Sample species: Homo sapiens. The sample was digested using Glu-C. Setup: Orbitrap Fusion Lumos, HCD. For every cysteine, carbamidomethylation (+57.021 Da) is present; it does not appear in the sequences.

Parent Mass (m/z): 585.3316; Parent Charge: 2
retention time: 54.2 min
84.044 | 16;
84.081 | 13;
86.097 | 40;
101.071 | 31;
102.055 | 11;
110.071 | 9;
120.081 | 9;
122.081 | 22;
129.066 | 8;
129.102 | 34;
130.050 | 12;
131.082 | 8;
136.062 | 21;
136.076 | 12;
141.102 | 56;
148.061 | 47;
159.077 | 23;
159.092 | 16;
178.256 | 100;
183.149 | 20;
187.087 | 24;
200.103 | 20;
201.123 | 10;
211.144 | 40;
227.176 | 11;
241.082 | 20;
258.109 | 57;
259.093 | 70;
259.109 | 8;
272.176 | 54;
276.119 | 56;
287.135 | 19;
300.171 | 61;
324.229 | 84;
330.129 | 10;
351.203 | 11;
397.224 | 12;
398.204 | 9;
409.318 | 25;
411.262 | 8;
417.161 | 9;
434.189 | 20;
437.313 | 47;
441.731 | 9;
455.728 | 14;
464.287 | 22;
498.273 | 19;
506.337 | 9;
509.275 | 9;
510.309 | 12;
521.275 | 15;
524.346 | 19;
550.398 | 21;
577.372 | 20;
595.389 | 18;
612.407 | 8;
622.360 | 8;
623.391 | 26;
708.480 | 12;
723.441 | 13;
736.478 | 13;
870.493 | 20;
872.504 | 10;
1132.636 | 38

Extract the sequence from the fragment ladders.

With a charge of 2+, the precursor at m/z 585.3316 amounts to 1168.649 Da as a neutral molecule.

With water plus a proton (19.018) as the starting point, the y ladder from the C-terminus reads:
y1 148.061: +129.043 = E
y2 276.119: +128.058 = Q
y4 434.189: +158.070 = a gap, perhaps A + S, or G + T
y? 870.493: +436.304 = a stretch that the mass alone does not identify
From the end of the y ladder to the whole peptide (MH+): 299.16 = a gap, perhaps L/I + W

Here is the b series, read from the N-terminus and starting from a proton (1.007):
b2 300.171: +299.164 = a gap, perhaps L/I + W
b3 397.224: +97.053 = P
b4 510.309: +113.085 = L/I
b5 623.391: +113.082 = L/I
b6 736.478: +113.087 = L/I

Putting the steps together: [gap 299.164]PLLL[gap 158.070]QE. This is not a full sequence. Mass does not tell L from I, so L stands for either.

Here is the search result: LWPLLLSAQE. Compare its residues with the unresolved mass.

299.164 Da is LW, whose residues add up to 299.163.
158.070 Da is SA, whose residues add up to 158.069.
The whole peptide comes to 1168.649 Da, against 1168.649 measured.

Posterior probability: 99%
Fragment matches: 84.04 -> imm. E-18, 86.10 -> imm. L/I, 101.07 -> imm. Q, 102.06 -> imm. E, 130.05 -> y1-18, 148.06 -> y1, 159.09 -> imm. W, 258.11 -> y2-18, 259.09 -> y2-17, 272.18 -> a2, 276.12 -> y2, 287.14 -> SAQ internal, 300.17 -> b2, 324.23 -> PLL internal, 330.13 -> y3-17, 397.22 -> b3, 417.16 -> y4-17, 434.19 -> y4, 437.31 -> PLLL internal, 510.31 -> b4, 524.35 -> PLLLS internal, 623.39 -> b5, 708.48 -> a6, 736.48 -> b6, 870.49 -> y8